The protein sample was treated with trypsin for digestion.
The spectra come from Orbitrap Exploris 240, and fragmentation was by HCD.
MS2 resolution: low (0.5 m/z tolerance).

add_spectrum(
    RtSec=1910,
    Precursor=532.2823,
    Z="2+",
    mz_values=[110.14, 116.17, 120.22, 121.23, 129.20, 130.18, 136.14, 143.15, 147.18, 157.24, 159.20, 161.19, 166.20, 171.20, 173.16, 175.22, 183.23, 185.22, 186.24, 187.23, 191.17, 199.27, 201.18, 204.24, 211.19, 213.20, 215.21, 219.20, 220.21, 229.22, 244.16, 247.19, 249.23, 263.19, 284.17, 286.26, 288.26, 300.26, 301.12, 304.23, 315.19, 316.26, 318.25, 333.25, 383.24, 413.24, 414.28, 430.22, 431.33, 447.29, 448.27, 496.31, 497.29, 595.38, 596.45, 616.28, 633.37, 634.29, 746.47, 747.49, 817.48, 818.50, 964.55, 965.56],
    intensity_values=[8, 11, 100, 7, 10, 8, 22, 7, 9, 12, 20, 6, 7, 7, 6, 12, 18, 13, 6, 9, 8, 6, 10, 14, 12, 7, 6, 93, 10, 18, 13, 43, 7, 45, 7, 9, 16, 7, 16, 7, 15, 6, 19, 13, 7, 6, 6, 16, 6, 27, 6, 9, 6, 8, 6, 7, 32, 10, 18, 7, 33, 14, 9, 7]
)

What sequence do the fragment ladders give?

Neutral mass 1062.550 Da (precursor m/z 532.2823, 2+).

y ladder as read from the C-terminus, with water plus a proton (19.018) as the base:
y1 147.18: +128.16 = K/Q
y2 204.24: +57.06 = G
y3 333.25: +129.01 = E
y4 447.29: +114.04 = N
y5 633.37: +186.08 = W
y6 746.47: +113.10 = L/I
y7 817.48: +71.01 = A
y8 964.55: +147.07 = F
How far from the last y ion to MH+? 99.01 = V

Here is the b series, read from the N-terminus and starting from a proton (1.007):
b2 247.19: +246.18 = a gap that fits D + M, or F + V, or M(+15.99) + V (order open)
b3 318.25: +71.06 = A
b4 431.33: +113.08 = L/I

The peptide that matches is VFALWNEGK, with a calculated mass of 1062.550 Da. The masses do not tell L from I or K from Q, so that choice is not read from the ladders.

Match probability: 99%
Annotated peaks: 120.22 -> imm. F, 129.20 -> y1-H2O, 147.18 -> y1, 159.20 -> imm. W, 187.23 -> y2-NH3, 204.24 -> y2, 215.21 -> y4-H2O++, 219.20 -> a2, 229.22 -> b2-H2O, 247.19 -> b2, 300.26 -> b3-H2O, 315.19 -> y3-H2O, 318.25 -> b3, 333.25 -> y3, 413.24 -> b4-H2O, 430.22 -> y4-NH3, 431.33 -> b4, 447.29 -> y4, 448.27 -> y4 M+1, 616.28 -> y5-NH3, 633.37 -> y5, 634.29 -> y5 M+1, 746.47 -> y6, 747.49 -> y6 M+1, 817.48 -> y7, 818.50 -> y7 M+1, 964.55 -> y8, 965.56 -> y8 M+1